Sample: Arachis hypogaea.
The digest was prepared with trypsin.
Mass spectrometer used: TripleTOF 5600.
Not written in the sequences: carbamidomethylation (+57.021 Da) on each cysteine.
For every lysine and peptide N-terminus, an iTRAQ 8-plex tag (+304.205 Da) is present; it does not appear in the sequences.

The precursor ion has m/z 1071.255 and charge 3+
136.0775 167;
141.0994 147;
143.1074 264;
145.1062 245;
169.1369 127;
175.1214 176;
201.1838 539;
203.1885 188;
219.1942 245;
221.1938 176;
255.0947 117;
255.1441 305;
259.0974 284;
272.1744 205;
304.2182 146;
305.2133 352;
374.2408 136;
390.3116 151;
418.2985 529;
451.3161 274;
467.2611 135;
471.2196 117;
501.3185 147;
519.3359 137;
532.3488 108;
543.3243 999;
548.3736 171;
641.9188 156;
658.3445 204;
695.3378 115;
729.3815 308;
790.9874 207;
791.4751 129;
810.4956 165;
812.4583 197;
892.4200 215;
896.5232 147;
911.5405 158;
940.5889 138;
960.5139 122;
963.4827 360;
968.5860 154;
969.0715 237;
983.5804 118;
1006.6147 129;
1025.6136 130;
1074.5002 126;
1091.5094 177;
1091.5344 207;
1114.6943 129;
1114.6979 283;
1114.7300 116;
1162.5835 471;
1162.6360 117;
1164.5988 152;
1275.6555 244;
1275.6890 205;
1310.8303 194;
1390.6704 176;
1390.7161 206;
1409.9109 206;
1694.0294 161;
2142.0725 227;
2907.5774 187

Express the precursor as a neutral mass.
Mass (neutral) 3210.743 Da, computed as (m/z − 1.00728) × 3.

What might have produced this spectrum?
  LTYKPVVGNLQDIAQAYADSLAPR 0.99

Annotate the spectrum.
175.1214: y1
272.1744: y2
543.3243: y5
658.3445: y6
729.3815: y7
963.4827: y9
1091.5344: y10
1162.5835: y11
1275.6555: y12
1390.7161: y13
418.2985: b1
519.3359: b2
1114.6979: b4
1310.8303: b6
1409.9109: b7
790.9874: b9^2
1694.0294: b10
911.5405: b11^2
969.0715: b12^2
1025.6136: b13^2
255.1441: y2-NH3
1074.5002: y10-NH3
467.2611: int PVVGN
471.2196: int NLQD
136.0775: immonium Y
305.2133: intact tag

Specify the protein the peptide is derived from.
Delta(24)-sterol reductase (Ahy_B03g067855, A0A445A7Z2), residues 237 to 260.

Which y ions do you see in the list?
y1, y2, y5, y6, y7, y9, y10, y11, y12 and y13.

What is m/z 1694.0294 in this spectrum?
m/z 1694.0294 is labelled b10, which refers to the first 10 residues (LTYKPVVGNL), charge 1+.

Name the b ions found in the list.
b1, b2, b4, b6, b7, b9, b10, b11, b12 and b13.